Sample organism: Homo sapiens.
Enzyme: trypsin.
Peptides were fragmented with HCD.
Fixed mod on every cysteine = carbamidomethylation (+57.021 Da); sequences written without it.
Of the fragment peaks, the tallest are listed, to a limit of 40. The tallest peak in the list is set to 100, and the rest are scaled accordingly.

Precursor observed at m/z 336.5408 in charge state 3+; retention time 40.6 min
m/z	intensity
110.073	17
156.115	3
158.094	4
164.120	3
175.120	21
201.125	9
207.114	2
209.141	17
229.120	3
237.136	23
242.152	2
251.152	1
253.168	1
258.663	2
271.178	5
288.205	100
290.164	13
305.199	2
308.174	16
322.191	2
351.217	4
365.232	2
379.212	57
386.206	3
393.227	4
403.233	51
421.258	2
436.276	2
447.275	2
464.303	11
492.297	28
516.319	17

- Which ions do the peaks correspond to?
  * 110.073 = immonium H
* 158.094 = y1-NH3+
* 175.120 = y1+
* 201.125 = internal LD-CO
* 209.141 = a2+
* 229.120 = internal LD
* 237.136 = b2+
* 242.152 = internal VAA
* 258.663 = y4++
* 271.178 = y2-NH3+
* 288.205 = y2+
* 290.164 = b3-H2O+
* 308.174 = b3+
* 351.217 = a4+
* 379.212 = b4+
* 386.206 = y3-NH3+
* 403.233 = y3+
* 464.303 = a5+
* 492.297 = b5+
* 516.319 = y4+

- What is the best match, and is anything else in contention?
  HVAALLDIR, probability 0.99